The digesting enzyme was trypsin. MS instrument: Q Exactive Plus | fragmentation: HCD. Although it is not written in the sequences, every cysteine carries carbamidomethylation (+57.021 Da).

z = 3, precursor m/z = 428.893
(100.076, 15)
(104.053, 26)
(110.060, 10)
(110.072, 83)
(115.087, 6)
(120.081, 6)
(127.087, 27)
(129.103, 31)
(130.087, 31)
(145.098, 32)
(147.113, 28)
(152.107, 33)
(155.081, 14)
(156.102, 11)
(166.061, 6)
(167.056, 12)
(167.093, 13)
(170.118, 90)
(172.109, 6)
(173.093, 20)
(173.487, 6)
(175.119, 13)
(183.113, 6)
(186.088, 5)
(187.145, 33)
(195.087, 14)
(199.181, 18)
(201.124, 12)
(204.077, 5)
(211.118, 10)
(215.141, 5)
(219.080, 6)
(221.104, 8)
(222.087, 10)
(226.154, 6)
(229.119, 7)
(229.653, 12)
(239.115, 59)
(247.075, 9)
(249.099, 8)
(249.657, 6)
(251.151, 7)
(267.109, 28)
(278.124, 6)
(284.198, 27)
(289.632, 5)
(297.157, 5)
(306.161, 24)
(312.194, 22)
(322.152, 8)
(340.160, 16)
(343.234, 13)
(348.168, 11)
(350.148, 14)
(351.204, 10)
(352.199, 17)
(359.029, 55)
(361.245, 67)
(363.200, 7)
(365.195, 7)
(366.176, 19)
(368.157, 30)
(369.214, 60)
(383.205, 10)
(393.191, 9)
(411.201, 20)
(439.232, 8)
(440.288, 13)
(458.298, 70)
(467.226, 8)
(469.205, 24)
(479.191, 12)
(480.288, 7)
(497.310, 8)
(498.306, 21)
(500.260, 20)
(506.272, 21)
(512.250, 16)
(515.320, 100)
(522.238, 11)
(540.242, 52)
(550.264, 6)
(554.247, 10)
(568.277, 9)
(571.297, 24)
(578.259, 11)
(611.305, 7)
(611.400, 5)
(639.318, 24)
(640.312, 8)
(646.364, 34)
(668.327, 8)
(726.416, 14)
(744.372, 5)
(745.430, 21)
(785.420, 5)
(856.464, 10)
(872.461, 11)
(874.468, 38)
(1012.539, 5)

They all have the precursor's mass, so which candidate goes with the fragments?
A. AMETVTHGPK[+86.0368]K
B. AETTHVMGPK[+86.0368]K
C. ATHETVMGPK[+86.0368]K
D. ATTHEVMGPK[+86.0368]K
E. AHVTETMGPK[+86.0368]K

The answer is D, ATTHEVMGPK[+86.0368]K. In terms of matched b and y ions, the counts are 5 for A, 9 for B, 10 for C, 13 for D and 7 for E.

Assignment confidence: probable, 90%
Identified fragments: 104.05 = immonium M, 110.07 = immonium H, 129.10 = y1-H2O, 130.09 = y1-NH3, 145.10 = a2, 147.11 = y1, 155.08 = b2-H2O, 173.09 = b2, 229.65 = y3++, 322.15 = internal-TTH-H2O, 340.16 = internal-TTH, 343.23 = y2-H2O, 348.17 = internal-HEV-H2O, 350.15 = internal-THE-H2O, 361.25 = y2, 366.18 = internal-HEV, 368.16 = internal-THE, 369.21 = internal-GPK[+86.0368], 383.21 = a4, 393.19 = b4-H2O, 411.20 = b4, 440.29 = y3-H2O, 458.30 = y3, 467.23 = internal-THEV, 469.21 = internal-TTHE, 497.31 = y4-H2O, 506.27 = y8++, 512.25 = a5, 515.32 = y4, 522.24 = b5-H2O, 540.24 = b5, 639.32 = b6, 646.36 = y5, 745.43 = y6, 856.46 = y7-H2O, 874.47 = y7